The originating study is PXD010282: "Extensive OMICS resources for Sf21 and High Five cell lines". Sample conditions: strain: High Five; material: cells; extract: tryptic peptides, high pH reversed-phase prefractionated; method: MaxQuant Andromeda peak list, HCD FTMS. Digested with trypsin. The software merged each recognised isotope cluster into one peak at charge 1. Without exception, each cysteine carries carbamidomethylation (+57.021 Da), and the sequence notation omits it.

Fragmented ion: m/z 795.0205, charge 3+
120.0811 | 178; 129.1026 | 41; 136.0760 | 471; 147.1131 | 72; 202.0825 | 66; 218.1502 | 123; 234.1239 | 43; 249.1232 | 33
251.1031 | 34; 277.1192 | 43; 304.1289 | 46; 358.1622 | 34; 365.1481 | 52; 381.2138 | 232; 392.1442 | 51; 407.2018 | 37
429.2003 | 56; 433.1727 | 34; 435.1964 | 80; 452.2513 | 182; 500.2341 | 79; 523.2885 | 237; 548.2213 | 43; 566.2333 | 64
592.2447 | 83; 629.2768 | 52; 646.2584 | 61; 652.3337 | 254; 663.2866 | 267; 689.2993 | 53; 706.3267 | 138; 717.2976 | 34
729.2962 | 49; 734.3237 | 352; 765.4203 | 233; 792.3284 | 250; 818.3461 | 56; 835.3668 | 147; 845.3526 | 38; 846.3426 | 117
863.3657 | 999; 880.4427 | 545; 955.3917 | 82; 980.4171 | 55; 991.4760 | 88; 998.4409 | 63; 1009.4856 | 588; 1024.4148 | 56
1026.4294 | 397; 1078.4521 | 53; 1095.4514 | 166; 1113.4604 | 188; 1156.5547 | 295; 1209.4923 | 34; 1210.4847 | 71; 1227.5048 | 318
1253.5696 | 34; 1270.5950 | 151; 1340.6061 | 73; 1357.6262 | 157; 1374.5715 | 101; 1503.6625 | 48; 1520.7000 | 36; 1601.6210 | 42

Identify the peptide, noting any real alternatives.
APEHGGNAEYSNFEDLEAAYAK
Posterior probability: 0.99

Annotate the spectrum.
- Imm-F, 120.0811
- y1-18, 129.1026
- Imm-Y, 136.0760
- y1, 147.1131
- internal SN, 202.0825
- y2, 218.1502
- internal FE-28, 249.1232
- internal YS, 251.1031
- internal FE, 277.1192
- internal EDL, 358.1622
- internal YSN, 365.1481
- y3, 381.2138
- internal FED, 392.1442
- a4, 407.2018
- internal DLEA, 429.2003
- b4, 435.1964
- y4, 452.2513
- y5, 523.2885
- internal PEHGGN, 592.2447
- b7-17, 646.2584
- y6, 652.3337
- b7, 663.2866
- a8, 706.3267
- b8-17, 717.2976
- b8, 734.3237
- y7, 765.4203
- a9, 835.3668
- b9-18, 845.3526
- b9-17, 846.3426
- b9, 863.3657
- y8, 880.4427
- y9-18, 991.4760
- a10, 998.4409
- y9, 1009.4856
- b10, 1026.4294
- b11-18, 1095.4514
- b11, 1113.4604
- y10, 1156.5547
- b12-18, 1209.4923
- b12-17, 1210.4847
- b12, 1227.5048
- y11-17, 1253.5696
- y11, 1270.5950
- y12-17, 1340.6061
- y12, 1357.6262
- b13, 1374.5715
- y13-17, 1503.6625
- y13, 1520.7000
- b15-17, 1601.6210

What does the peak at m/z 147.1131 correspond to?
m/z 147.1131: y1, the last residue (K), charge 1+.

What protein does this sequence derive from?
Tyrosine--tRNA ligase (LOC113503429, A0A7E5WK95, Trichoplusia ni), residues 280 to 301.

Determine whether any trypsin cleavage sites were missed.
Zero missed sites.

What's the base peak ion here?
m/z: 863.3657 | Ion: b9 | Description: the first 9 residues (APEHGGNAE), charge 1+